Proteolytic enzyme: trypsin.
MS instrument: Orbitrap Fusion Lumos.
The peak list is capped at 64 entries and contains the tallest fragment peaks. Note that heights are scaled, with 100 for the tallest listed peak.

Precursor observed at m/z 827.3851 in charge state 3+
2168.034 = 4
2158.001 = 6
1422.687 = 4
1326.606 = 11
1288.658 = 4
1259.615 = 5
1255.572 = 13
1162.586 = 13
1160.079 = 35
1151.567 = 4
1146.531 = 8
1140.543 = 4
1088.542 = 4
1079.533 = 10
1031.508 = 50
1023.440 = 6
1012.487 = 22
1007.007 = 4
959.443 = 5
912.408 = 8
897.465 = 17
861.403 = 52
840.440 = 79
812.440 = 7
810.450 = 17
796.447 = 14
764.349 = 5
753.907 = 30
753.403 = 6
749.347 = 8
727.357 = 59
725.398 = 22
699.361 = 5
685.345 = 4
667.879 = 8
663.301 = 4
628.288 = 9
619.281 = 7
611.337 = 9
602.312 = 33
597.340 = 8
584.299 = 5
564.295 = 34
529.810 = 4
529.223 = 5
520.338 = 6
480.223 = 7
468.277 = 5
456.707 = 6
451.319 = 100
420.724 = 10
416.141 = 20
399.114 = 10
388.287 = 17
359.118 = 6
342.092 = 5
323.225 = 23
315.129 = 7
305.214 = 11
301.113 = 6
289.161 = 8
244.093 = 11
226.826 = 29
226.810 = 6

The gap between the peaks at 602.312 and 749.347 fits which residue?
Observed difference: 147.035. Matching residue: methionine (M) with oxidation. Residue mass: 147.035.

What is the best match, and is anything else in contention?
(+304.21)-GSDYIGDQDAIEYM(+15.99)C(+47.98)K(+304.21) (0.90)

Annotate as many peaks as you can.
{"451.319": "y1", "602.312": "y2", "749.347": "y3", "912.408": "y4", "456.707": "y4 2+", "564.295": "b3", "727.357": "b4", "840.440": "b5", "897.465": "b6", "1012.487": "b7", "1140.543": "b8", "1255.572": "b9", "1326.606": "b10", "584.299": "y2-H2O", "685.345": "y3-CH4SO", "1023.440": "y5-H2O", "699.361": "a4", "812.440": "a5", "244.093": "int(DQ)", "301.113": "int(GDQ)", "315.129": "int(QDA)", "359.118": "int(DQD)", "416.141": "int(GDQD)", "305.214": "cleaved tag"}

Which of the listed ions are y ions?
y1, y2, y3 and y4.

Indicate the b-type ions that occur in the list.
b3, b4, b5, b6, b7, b8, b9 and b10.

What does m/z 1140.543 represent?
Peak at m/z 1140.543, assigned b8: the first 8 residues (GSDYIGDQ), charge 1+.